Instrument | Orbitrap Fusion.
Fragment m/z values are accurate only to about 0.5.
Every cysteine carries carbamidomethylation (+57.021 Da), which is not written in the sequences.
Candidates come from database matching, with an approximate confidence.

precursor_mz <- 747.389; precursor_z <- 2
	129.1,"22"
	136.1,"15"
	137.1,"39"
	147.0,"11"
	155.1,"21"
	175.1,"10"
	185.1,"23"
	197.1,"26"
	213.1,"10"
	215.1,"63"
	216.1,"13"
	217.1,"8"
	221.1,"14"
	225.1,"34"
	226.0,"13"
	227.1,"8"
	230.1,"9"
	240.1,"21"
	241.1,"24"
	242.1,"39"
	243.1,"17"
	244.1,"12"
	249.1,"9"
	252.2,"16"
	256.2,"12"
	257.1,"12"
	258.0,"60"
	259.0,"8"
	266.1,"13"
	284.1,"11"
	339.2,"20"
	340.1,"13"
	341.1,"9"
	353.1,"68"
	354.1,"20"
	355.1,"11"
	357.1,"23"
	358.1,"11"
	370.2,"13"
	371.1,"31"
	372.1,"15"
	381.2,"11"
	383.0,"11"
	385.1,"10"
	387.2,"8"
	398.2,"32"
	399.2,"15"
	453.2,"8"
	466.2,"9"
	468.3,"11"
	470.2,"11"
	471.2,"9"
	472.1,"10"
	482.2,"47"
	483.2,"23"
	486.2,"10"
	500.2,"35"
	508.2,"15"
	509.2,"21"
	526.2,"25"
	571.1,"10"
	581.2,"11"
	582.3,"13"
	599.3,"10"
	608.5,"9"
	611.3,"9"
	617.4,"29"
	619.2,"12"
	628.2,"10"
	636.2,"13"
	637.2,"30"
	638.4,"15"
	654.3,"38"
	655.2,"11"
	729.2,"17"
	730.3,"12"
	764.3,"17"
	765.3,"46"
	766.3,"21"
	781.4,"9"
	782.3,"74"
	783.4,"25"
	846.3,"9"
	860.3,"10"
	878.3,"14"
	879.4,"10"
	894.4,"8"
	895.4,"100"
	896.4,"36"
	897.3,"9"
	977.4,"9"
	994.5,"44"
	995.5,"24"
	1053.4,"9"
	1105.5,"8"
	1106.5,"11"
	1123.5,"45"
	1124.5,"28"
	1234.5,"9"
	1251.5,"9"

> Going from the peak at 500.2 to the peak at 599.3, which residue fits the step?
gap=99.1; residue=valine (V); residue mass=99.1

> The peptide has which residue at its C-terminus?
K, that is, lysine.

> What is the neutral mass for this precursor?
1492.763 Da, found by subtracting 1.00728 from the m/z and multiplying the difference by 2.

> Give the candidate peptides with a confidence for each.
ELQEVIQQQNEK(+8.01)
Conf.: 99%

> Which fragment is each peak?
{"137.1": "y1-H2O", "155.1": "y1", "215.1": "a2", "225.1": "b2-H2O", "243.1": "b2", "266.1": "y2-H2O", "284.1": "y2", "353.1": "b3-H2O", "371.1": "b3", "381.2": "y3-NH3", "398.2": "y3", "482.2": "b4-H2O", "500.2": "b4", "508.2": "y4-H2O", "509.2": "y4-NH3", "526.2": "y4", "581.2": "b5-H2O", "582.3": "b5-NH3", "599.3": "b5", "637.2": "y5-NH3", "638.4": "y5-NH3 M+1", "654.3": "y5", "655.2": "y5 M+1", "764.3": "y6-H2O", "765.3": "y6-NH3", "766.3": "y6-NH3 M+1", "782.3": "y6", "783.4": "y6 M+1", "895.4": "y7", "896.4": "y7 M+1", "977.4": "y8-NH3", "994.5": "y8", "995.5": "y8 M+1", "1105.5": "y9-H2O", "1106.5": "y9-NH3", "1123.5": "y9", "1124.5": "y9 M+1", "1234.5": "y10-NH3", "1251.5": "y10"}